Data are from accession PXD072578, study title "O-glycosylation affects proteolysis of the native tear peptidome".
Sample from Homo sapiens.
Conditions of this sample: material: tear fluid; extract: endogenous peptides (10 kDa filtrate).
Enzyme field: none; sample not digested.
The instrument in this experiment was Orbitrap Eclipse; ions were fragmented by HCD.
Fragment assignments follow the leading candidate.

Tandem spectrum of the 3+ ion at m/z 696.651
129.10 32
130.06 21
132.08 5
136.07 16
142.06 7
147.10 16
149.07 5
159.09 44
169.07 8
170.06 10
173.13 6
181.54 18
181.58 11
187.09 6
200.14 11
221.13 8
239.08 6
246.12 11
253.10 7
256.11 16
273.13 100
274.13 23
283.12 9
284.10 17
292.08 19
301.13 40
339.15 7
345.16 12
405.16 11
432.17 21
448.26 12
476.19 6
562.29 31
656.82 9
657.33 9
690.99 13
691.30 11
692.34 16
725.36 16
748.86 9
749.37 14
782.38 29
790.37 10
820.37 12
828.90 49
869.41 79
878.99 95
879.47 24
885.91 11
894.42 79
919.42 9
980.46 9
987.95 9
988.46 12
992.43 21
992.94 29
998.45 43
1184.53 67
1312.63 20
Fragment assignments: 273.13: a2, 894.42: y15²⁺, 869.41: y8, 1184.53: y10, 828.90: y14²⁺, 159.09: imm(W), 998.45: y9, 301.13: b2, 562.29: y5, 782.38: y7, 432.17: b3, 1312.63: y11, 292.08: int(MC[+57.0215]), 284.10: b2-NH3, 725.36: y6, 692.34: y12²⁺, 136.07: imm(Y), 345.16: int(C[+57.0215]LA), 448.26: y4, 885.91: y15-NH3²⁺, 200.14: int(AK), 656.82: y11²⁺, 283.12: b2-H2O
Putative peptide: NWMC[+57.0215]LAKWESGYNTRAT (confidence 99%)
PTMs: carbamidomethylation on C4; Calculated mass: 2086.9353 Da; Explained intensity: 59%; From protein: Lysozyme C (LYZ, P61626); Species: Homo sapiens